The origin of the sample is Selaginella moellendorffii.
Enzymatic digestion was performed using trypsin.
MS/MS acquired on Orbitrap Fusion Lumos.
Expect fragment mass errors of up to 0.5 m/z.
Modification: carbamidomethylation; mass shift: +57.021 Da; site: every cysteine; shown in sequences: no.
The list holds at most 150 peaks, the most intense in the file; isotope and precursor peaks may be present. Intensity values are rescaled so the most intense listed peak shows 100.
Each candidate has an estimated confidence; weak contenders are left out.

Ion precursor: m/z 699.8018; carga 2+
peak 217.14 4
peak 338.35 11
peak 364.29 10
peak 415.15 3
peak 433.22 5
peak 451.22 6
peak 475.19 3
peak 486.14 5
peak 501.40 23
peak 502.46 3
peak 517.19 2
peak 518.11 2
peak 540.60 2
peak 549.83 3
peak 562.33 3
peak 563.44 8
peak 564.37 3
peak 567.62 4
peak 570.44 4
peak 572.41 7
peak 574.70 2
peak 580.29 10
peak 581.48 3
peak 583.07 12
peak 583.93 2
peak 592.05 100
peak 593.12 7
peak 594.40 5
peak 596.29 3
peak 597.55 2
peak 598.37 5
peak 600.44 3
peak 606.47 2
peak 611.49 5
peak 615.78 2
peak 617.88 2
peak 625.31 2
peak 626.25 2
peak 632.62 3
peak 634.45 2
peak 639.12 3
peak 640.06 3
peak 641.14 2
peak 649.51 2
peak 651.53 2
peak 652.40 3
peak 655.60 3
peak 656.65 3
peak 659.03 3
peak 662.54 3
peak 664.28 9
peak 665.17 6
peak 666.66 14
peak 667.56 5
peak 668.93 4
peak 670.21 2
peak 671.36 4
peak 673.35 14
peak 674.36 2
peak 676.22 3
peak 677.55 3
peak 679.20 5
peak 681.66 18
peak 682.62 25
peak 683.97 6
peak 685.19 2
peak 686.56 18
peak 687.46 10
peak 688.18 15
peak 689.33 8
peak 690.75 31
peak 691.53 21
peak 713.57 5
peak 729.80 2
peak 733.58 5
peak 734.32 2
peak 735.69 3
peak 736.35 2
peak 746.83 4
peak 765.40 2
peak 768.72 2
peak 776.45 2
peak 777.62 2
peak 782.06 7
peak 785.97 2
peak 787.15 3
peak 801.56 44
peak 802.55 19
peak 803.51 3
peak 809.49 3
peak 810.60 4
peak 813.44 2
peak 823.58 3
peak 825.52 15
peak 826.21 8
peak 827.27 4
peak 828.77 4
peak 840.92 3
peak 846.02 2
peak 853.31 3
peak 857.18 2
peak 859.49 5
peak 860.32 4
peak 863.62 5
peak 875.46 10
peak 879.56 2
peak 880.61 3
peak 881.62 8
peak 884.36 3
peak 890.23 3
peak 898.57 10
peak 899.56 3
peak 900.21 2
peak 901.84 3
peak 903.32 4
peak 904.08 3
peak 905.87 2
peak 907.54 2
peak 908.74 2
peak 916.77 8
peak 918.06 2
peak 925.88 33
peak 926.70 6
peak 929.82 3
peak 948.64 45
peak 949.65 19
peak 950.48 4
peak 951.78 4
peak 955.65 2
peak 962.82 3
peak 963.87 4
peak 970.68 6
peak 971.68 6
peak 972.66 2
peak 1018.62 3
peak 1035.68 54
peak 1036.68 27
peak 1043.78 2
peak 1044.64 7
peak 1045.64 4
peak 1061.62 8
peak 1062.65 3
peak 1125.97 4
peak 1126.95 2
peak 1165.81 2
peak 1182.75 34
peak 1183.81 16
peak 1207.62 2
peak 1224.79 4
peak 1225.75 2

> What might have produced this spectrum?
1. SEFSFDNAYYR - 99%

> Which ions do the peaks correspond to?
y2	338.35
y3	501.40
y4	572.41
y5	686.56
y6	801.56
y7	948.64
y8	1035.68
y9	1182.75
y9²⁺	592.05
b3	364.29
b5	598.37
b8	898.57
b9	1061.62
y8-NH3	1018.62
y9-H2O²⁺	583.07
b7-H2O	809.49
b10-NH3	1207.62
precursor-H2O²⁺	690.75
y3 iso1	502.46
y5 iso1	687.46
y6 iso1	802.55
b8 iso1	899.56
y7 iso1	949.65
y8 iso1	1036.68
b9 iso1	1062.65
y9 iso1	1183.81

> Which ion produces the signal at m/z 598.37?
The annotation at m/z 598.37 is b5, which stands for the first 5 residues (SEFSF), charge 1+.

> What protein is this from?
Peroxidase (SELMODRAFT_145932, D8RCJ2), residues 249 to 259; it is shared, with other genes numbering 2.

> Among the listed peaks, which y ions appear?
y2, y3, y4, y5, y6, y7, y8 and y9.